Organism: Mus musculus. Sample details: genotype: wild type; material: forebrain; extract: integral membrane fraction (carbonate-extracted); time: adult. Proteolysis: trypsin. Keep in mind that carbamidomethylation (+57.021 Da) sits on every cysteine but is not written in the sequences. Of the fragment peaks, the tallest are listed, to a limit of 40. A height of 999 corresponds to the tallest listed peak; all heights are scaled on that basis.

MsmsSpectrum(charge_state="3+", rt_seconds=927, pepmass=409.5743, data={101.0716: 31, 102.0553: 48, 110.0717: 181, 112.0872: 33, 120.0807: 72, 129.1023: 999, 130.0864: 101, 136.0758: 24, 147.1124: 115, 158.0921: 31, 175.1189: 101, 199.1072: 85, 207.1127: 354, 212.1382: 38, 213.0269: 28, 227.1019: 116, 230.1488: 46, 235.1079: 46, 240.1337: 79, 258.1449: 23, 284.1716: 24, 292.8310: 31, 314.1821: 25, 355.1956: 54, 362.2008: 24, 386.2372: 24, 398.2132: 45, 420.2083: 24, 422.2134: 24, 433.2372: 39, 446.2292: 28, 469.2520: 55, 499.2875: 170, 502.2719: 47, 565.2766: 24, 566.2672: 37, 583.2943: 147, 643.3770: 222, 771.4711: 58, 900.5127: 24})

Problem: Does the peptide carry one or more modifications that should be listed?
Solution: No modification to report.

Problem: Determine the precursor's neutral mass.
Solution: 1225.701 Da; that is (m/z − 1.00728) times 3.

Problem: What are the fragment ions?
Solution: 147.1124 y1 | 362.2008 y3 | 433.2372 y4 | 643.3770 y6 | 771.4711 y7 | 386.2372 y7^2+ | 900.5127 y8 | 499.2875 y9^2+ | 230.1488 b2 | 129.1023 y1-18 | 130.0864 y1-17 | 258.1449 y2-17 | 212.1382 b2-18 | 355.1956 int KPE | 101.0716 imm. Q | 102.0553 imm. E

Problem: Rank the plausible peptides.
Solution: TKPEKPLASQK
Est. probability: 0.99

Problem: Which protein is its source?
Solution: Jouberin (Ahi1, Q8K3E5), residues 983 to 993.

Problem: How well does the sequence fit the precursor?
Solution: m/z (calc) = 409.5750; error = -1.6 ppm.